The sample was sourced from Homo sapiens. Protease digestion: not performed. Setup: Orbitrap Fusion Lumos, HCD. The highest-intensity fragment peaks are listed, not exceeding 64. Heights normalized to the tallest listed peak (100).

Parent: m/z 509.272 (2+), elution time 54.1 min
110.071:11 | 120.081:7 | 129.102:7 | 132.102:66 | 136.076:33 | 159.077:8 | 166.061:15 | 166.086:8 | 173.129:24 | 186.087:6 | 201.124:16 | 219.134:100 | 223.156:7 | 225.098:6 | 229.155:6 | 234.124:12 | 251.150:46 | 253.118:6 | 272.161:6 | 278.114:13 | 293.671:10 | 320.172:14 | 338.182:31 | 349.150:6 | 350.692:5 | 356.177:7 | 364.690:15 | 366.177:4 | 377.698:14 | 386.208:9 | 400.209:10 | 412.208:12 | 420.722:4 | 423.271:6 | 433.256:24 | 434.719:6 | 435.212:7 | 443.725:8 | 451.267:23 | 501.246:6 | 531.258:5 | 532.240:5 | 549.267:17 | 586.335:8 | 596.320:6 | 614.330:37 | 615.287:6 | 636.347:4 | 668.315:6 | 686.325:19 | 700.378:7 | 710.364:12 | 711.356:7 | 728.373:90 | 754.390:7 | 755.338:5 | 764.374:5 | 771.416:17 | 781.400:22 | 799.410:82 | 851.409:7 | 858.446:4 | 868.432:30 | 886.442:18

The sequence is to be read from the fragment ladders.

At charge 2+, a precursor m/z of 509.272 gives a neutral mass of 1016.529 Da.

The b-ion series, read from the N-terminus, with a start of 1.007 (one proton):
b2 251.150: +250.143 = tentatively H + L/I, order unknown
b3 338.182: +87.032 = S
b4 451.267: +113.085 = L/I
b5 614.330: +163.063 = Y
b6 728.373: +114.043 = N
b7 799.410: +71.037 = A
b8 886.442: +87.032 = S
From the final b ion to the whole peptide (MH+ minus water): 113.08 = L/I

Result: [250.143]SLYNASL, incomplete where a mass is shown. Read L as L or I.

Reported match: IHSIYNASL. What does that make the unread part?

250.143: IH, 250.143 by calculation
Peptide mass: 1016.529 Da (calculated).

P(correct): 99%
Annotation: 110.071: Imm-H, 132.102: y1+, 136.076: Imm-Y, 159.077: int AS, 186.087: int NA, 201.124: y2-H2O+, 219.134: y2+, 223.156: a2+, 225.098: int HS, 251.150: b2+, 272.161: y3-H2O+, 278.114: int YN, 320.172: b3-H2O+, 338.182: b3+, 349.150: int YNA, 356.177: b6-NH3++, 364.690: b6++, 400.209: b7++, 423.271: a4+, 433.256: b4-H2O+, 434.719: b8-H2O++, 435.212: b8-NH3++, 443.725: b8++, 451.267: b4+, 501.246: int HSIY, 549.267: y5-H2O+, 586.335: a5+, 596.320: b5-H2O+, 614.330: b5+, 700.378: a6+, 710.364: b6-H2O+, 728.373: b6+, 771.416: a7+, 781.400: b7-H2O+, 799.410: b7+, 858.446: a8+, 868.432: b8-H2O+, 886.442: b8+